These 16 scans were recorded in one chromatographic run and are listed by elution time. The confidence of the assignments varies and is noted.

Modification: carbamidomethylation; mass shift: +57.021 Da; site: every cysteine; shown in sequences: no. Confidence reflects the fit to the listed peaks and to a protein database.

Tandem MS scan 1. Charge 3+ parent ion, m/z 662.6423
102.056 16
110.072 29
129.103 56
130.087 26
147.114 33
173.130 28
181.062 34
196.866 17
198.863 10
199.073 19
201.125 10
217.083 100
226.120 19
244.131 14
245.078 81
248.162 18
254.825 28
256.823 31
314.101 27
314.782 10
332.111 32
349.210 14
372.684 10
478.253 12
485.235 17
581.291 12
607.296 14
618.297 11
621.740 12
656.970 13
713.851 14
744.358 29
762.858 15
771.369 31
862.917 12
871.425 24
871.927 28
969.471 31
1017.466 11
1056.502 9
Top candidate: DESIDKQNSPQHEETTK
Est. probability: 99%
Elemental formula: C80H128N24O35; Bond coverage: 12 of 16; Organism: Candida albicans; Observed mass: 1984.905 Da; Termini: one end was not made by the enzyme; Residues the ladder does not order: D1-E2, K6-N8, P10-Q11
Interpreted peaks:
ion	m/z
Imm-E	102.056
Imm-H	110.072
y1-H2O+	129.103
y1-NH3+	130.087
y1+	147.114
internal-SI-CO	173.130
internal-SI	201.125
a2+	217.083
internal-PQ	226.120
internal-DK	244.131
b2+	245.078
y2+	248.162
b3-H2O+	314.101
b3+	332.111
y3+	349.210
y6++	372.684
y4+	478.253
y8++	485.235
y15+++	581.291
y5+	607.296
parent-NH3+++	656.970
y12++	713.851
y6+	744.358
y13-NH3++	762.858
y13++	771.369
y15-NH3++	862.917
y15++	871.425
y15++ isotope	871.927
y8+	969.471
y9+	1056.502

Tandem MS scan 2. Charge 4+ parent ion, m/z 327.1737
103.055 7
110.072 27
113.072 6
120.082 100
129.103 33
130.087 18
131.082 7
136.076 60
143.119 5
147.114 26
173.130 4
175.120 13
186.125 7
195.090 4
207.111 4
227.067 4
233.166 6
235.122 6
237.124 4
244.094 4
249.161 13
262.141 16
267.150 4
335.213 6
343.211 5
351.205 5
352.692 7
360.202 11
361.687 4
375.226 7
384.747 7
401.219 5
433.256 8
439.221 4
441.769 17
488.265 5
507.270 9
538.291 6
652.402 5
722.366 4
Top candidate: FLQDPHKYEK selected as M+1
Est. probability: 65%
Observed mass: 1304.666 Da (M+1 peak)
Interpreted peaks:
ion	m/z
Imm-H	110.072
Imm-F	120.082
y1-H2O+	129.103
y1-NH3+	130.087
Imm-Y	136.076
y1+	147.114
a2+	233.166
internal-QD	244.094
y5++	352.692
y6++	401.219
y3+	439.221

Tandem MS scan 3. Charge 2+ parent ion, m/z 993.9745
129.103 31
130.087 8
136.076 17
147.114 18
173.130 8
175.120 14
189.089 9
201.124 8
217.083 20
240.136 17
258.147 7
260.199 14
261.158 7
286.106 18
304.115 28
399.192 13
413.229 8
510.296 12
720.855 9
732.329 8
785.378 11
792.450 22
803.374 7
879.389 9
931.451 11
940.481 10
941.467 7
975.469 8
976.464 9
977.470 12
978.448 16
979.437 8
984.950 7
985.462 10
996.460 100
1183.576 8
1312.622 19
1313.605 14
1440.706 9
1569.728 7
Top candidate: SESIEKEQDNSQTSYLK selected as M+1
Est. probability: 99%
Elemental formula: C82H132N22O35; Bond coverage: 11 of 16; Organism: Candida albicans; Observed mass: 1985.934 Da (M+1 peak); Residues the ladder does not order: S1-E2, N10-T13, S14-Y15
Interpreted peaks:
ion	m/z
y1-H2O+	129.103
y1-NH3+	130.087
Imm-Y	136.076
y1+	147.114
internal-SI-CO	173.130
a2+	189.089
internal-SI	201.124
b2+	217.083
internal-EK-H2O	240.136
internal-EK	258.147
y2+	260.199
b3-H2O+	286.106
b3+	304.115
b4-H2O+	399.192
y4+	510.296
y12++	720.855
y13++	785.378
b7+	803.374
b8+	931.451
y8+	940.481
parent-NH3++	984.950
y10+	1183.576
y11+	1312.622
y12+	1440.706

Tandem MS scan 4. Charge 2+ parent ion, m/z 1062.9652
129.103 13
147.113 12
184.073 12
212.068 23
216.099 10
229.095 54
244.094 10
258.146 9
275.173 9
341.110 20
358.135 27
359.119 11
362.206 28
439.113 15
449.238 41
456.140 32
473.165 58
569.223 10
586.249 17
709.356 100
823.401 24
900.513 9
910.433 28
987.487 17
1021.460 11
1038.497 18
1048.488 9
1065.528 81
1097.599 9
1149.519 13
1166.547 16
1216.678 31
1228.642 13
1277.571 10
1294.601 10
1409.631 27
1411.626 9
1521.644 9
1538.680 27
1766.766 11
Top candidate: NNEDIEDQQQSNPYSSQK selected as M+1
Est. probability: 99%
Elemental formula: C85H130N26O38; Bond coverage: 15 of 17; Organism: Candida albicans; Observed mass: 2123.916 Da (M+1 peak); Residues the ladder does not order: P13-Y14
Interpreted peaks:
ion	m/z
y1-H2O+	129.103
y1+	147.113
b2-NH3+	212.068
internal-QS	216.099
b2+	229.095
internal-NE	244.094
y2-NH3+	258.146
y2+	275.173
b3-NH3+	341.110
b3+	358.135
internal-NED	359.119
y3+	362.206
y4+	449.238
b4-NH3+	456.140
b4+	473.165
b5-NH3+	569.223
b5+	586.249
y6+	709.356
y7+	823.401
y8+	910.433
y9-NH3+	1021.460
y9+	1038.497
y10-NH3+	1149.519
y10+	1166.547
y11-NH3+	1277.571
y11+	1294.601
y12+	1409.631
y13-NH3+	1521.644
y13+	1538.680

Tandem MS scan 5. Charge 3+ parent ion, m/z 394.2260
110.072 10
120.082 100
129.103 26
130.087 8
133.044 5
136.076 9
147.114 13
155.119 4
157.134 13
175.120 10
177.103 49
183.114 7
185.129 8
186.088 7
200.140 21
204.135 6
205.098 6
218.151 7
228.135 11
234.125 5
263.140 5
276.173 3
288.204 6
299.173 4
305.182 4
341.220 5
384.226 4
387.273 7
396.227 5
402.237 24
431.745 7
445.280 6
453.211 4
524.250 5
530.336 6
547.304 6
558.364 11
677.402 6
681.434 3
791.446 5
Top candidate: GFLANFKPTGK selected as M+1
Est. probability: 99%
Elemental formula: C56H86N14O14; Bond coverage: 9 of 10; Organism: Candida albicans; Observed mass: 1179.656 Da (M+1 peak); Residues the ladder does not order: G1-F2
Interpreted peaks:
ion	m/z
Imm-F	120.082
y1-H2O+	129.103
y1-NH3+	130.087
y1+	147.114
internal-LA-CO	157.134
a2+	177.103
internal-LA	185.129
internal-AN	186.088
y2+	204.135
b2+	205.098
internal-FK	276.173
internal-LAN	299.173
y3+	305.182
y4-H2O+	384.226
y7++	396.227
y4+	402.237
y8++	431.745
y5+	530.336
y6+	677.402
y7+	791.446

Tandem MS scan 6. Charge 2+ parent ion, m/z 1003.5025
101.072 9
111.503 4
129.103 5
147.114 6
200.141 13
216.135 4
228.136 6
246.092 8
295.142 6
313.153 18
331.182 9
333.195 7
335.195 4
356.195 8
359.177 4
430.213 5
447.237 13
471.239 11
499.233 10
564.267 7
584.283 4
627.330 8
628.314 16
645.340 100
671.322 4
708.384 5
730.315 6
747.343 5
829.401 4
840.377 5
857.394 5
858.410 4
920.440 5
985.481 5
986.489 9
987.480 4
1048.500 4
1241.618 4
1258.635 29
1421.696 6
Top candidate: NLQNNYPIQDQINDTSK selected as M+1
Est. probability: 90%
Elemental formula: C84H133N25O32; Bond coverage: 9 of 16; Organism: Candida albicans; Observed mass: 2004.990 Da (M+1 peak); Residues the ladder does not order: N1-L2, P7-I8, D10-I12, N13-D14, T15-S16
Interpreted peaks:
ion	m/z
Imm-Q	101.072
y1-H2O+	129.103
y1+	147.114
a2+	200.141
y2-H2O+	216.135
b2+	228.136
y3+	335.195
b3+	356.195
y5+	564.267
b5+	584.283
b6-NH3+	730.315
b6+	747.343
y8+	920.440
y9+	1048.500
y11-NH3+	1241.618
y11+	1258.635
y12+	1421.696

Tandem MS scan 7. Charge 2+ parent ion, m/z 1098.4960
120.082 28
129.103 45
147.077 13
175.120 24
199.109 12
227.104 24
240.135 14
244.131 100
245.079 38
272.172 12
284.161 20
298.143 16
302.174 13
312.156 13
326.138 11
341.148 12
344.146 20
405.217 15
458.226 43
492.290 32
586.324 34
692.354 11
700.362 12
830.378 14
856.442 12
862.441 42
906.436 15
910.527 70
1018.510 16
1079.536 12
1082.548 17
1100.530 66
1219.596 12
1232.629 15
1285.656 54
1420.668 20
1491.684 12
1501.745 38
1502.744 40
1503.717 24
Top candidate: EDVSDGTASNSNGVFEKPENV selected as M+1
Est. probability: 90%
Elemental formula: C90H139N25O39; Bond coverage: 9 of 20; Organism: Candida albicans; Observed mass: 2194.977 Da (M+1 peak); Residues the ladder does not order: E1-D2, S4-T7, S9-N10, S11-N12, G13-V14, F15-E16, P18-V21
Interpreted peaks:
ion	m/z
Imm-F	120.082
b2+	245.079
b3-H2O+	326.138
internal-PEN	341.148
b3+	344.146
internal-FEK	405.217
y4+	458.226
y5+	586.324
y7+	862.441
y9+	1018.510
y11+	1219.596
y13+	1420.668
y14+	1491.684

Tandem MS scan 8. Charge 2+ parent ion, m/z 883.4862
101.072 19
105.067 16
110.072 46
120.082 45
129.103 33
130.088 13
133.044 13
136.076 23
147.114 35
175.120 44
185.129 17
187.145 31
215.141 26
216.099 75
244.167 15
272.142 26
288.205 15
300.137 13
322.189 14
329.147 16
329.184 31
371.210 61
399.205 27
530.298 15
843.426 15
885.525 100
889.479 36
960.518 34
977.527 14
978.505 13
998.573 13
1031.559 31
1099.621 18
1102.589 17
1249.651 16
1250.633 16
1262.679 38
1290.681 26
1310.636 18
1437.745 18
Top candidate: no confident match
Observed mass: 1764.958 Da

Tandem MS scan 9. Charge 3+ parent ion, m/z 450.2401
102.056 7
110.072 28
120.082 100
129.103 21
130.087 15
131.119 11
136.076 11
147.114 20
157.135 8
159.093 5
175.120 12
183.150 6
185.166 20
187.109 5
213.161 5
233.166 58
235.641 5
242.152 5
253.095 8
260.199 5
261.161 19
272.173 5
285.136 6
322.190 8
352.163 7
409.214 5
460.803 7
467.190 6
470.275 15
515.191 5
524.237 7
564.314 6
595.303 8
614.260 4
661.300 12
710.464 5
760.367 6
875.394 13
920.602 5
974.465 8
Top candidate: LFLVDVHDFDK selected as M+1
Est. probability: 99%
Elemental formula: C64H94N14O18; Bond coverage: 8 of 10; Organism: Candida albicans; Observed mass: 1347.698 Da (M+1 peak); Residues the ladder does not order: L1-F2, F9-D10
Interpreted peaks:
ion	m/z
Imm-H	110.072
Imm-F	120.082
y1-H2O+	129.103
y1-NH3+	130.087
y1+	147.114
internal-LV-CO	185.166
internal-LV	213.161
a2+	233.166
internal-HD	253.095
b2+	261.161
internal-DVH	352.163
y3+	409.214
internal-DVHD	467.190
internal-HDFD	515.191
y4+	524.237
y5+	661.300
y6+	760.367
y7+	875.394
y8+	974.465

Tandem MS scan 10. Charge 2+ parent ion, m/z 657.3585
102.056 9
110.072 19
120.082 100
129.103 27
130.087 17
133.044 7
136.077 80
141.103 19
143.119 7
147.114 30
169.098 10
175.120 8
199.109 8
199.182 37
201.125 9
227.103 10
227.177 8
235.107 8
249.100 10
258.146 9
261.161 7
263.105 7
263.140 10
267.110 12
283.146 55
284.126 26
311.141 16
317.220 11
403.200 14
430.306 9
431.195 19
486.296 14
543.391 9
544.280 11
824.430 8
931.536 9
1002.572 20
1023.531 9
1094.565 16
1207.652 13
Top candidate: FYACEVLLGLK selected as M+1
Est. probability: 99%
Elemental formula: C62H97N13O16S; Bond coverage: 6 of 10; Observed mass: 1312.702 Da (M+1 peak); Residues the ladder does not order: F1-Y2, C4-V6, G9-L10
Interpreted peaks:
ion	m/z
Imm-E	102.056
Imm-F	120.082
y1-H2O+	129.103
y1-NH3+	130.087
Imm-C(cam)	133.044
Imm-Y	136.077
y1+	147.114
internal-LL-CO	199.182
internal-LL	227.177
internal-YA	235.107
a2+	283.146
b2+	311.141
y3+	317.220
y4+	430.306
y5+	543.391
y8+	931.536
y9+	1002.572

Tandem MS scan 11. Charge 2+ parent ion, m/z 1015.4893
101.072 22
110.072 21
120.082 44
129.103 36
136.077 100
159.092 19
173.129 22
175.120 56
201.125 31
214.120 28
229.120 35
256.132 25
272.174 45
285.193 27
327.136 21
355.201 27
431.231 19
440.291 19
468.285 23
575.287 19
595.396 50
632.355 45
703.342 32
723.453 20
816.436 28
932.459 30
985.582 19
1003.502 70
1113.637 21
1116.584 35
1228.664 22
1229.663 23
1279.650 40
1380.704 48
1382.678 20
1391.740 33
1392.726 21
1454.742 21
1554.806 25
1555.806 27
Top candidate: LDEAGYTYIANADWSALR selected as M+1
Est. probability: 90%
Elemental formula: C91H133N23O30; Bond coverage: 8 of 17; Organism: Candida albicans; Observed mass: 2028.964 Da (M+1 peak); Residues the ladder does not order: L1-D2, E3-Y6, N11-D13, W14-L17
Interpreted peaks:
ion	m/z
Imm-Y	136.077
Imm-W	159.092
y1+	175.120
a2+	201.125
b2+	229.120
y5+	632.355
y8+	932.459
y9+	1003.502
y10+	1116.584
y11+	1279.650
y12+	1380.704

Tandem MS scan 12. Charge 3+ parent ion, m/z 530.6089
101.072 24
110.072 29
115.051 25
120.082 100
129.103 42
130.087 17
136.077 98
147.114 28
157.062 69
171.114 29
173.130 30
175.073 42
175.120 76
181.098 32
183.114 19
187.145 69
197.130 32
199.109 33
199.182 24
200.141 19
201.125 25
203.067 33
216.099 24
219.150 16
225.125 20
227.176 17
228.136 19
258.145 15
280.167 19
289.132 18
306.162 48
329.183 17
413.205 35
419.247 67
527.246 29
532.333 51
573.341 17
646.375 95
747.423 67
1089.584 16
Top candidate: SDPTVDNLTNLIMR selected as M+1
Est. probability: 99%
Elemental formula: C66H113N19O24S; Bond coverage: 8 of 13; Organism: Candida albicans; Observed mass: 1588.805 Da (M+1 peak); Residues the ladder does not order: S1-D2, P3-V5, D6-L8
Interpreted peaks:
ion	m/z
a2+	175.073
y1+	175.120
b2+	203.067
y2-NH3+	289.132
y2+	306.162
internal-NLT	329.183
internal-DPTV	413.205
y3+	419.247
internal-PTVDN	527.246
y4+	532.333
y5+	646.375
y6+	747.423
y9+	1089.584

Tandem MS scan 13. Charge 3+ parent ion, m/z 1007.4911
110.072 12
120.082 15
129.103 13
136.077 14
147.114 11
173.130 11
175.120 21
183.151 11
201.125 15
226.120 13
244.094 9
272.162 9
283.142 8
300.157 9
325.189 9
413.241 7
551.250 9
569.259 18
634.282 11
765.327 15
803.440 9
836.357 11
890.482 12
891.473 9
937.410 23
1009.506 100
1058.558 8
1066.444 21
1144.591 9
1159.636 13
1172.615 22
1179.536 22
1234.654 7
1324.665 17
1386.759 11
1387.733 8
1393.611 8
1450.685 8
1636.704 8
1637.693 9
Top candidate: NPDLIHLSPANPLNEDVLETAMSNEER selected as M+2
Est. probability: 60%
Alternative assignments: NPDLIHLSPANPLN[Deamidated]EDVLETAMSNEER selected as M+1, 40%
Organism: Candida albicans; Observed mass: 3019.451 Da (M+2 peak)
Interpreted peaks for the first candidate:
ion	m/z
Imm-H	110.072
y1+	175.120
internal-PAN	283.142
internal-NPL	325.189
internal-PLNED	569.259
y5+	634.282
y6+	765.327
b7+	803.440
y7+	836.357
b8+	890.482
y8+	937.410
b10+	1058.558
y9+	1066.444
b11+	1172.615
y10+	1179.536
y12+	1393.611
y14+	1636.704

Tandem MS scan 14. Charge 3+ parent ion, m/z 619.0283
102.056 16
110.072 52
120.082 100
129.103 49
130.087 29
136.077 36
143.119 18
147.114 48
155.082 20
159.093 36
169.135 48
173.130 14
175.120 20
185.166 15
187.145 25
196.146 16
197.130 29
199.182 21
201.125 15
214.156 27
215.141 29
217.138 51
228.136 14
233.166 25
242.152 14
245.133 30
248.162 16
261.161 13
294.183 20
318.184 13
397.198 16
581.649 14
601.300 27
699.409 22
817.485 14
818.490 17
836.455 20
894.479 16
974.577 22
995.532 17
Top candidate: IMLIWELQKPDLNLK selected as M+1
Est. probability: 55%
Observed mass: 1854.063 Da (M+1 peak)
Interpreted peaks:
ion	m/z
Imm-E	102.056
y1-H2O+	129.103
y1-NH3+	130.087
y1+	147.114
Imm-W	159.093
a2+	217.138
b2+	245.133
y6+	699.409

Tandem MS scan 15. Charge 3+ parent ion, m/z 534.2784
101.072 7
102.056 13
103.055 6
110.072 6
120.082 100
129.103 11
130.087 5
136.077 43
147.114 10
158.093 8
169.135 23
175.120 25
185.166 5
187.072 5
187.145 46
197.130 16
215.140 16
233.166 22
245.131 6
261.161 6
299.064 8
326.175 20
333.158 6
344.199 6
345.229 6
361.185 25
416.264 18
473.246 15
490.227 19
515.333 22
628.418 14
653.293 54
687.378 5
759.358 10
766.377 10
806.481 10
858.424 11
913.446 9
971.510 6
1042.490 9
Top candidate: TIFPVEFIYEGER selected as M+1
Est. probability: 99%
Elemental formula: C76H110N16O22; Bond coverage: 8 of 12; Organism: Candida albicans; Observed mass: 1599.813 Da (M+1 peak); Residues the ladder does not order: T1-I2, F3-V5, G11-E12
Interpreted peaks:
ion	m/z
Imm-E	102.056
Imm-F	120.082
Imm-Y	136.077
y1-NH3+	158.093
y1+	175.120
internal-EG	187.072
a2+	187.145
b2-H2O+	197.130
b2+	215.140
internal-IF-CO	233.166
internal-FP	245.131
internal-IF	261.161
internal-PVE	326.175
b3-H2O+	344.199
y3+	361.185
y4+	490.227
y5+	653.293
b6+	687.378
y6+	766.377
y7+	913.446
y8+	1042.490

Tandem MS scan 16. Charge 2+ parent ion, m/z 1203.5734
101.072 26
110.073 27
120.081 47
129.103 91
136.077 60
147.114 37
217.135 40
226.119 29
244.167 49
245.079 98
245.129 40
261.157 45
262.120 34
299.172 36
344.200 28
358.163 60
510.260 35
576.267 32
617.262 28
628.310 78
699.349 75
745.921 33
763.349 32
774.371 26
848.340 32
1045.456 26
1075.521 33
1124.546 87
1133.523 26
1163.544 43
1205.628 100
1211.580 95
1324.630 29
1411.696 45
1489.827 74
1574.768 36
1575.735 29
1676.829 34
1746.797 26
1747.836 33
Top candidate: EDIIGMATYSISPDNVAGYFNK selected as M+1
Est. probability: 99%
Elemental formula: C107H161N25O36S; Bond coverage: 10 of 21; Organism: Candida albicans; Observed mass: 2405.132 Da (M+1 peak); Residues the ladder does not order: E1-D2, I4-T8, S10-I11, P13-V16, G18-F20
Interpreted peaks:
ion	m/z
Imm-F	120.081
y1-H2O+	129.103
Imm-Y	136.077
y1+	147.114
b2+	245.079
y2+	261.157
internal-FN	262.120
b3+	358.163
b5-H2O+	510.260
y5+	628.310
y6+	699.349
y10+	1124.546
y11+	1211.580
y13+	1411.696
y14+	1574.768

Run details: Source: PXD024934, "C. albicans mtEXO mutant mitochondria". The analysed material came from Candida albicans. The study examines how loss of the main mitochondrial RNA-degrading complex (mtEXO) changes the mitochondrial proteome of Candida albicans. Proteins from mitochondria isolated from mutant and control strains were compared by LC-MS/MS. Conditions of this sample: material: isolated mitochondria; extract: FASP trypsin digest. The proteins underwent trypsin digestion. MS/MS on LTQ Orbitrap Elite, fragmentation by HCD.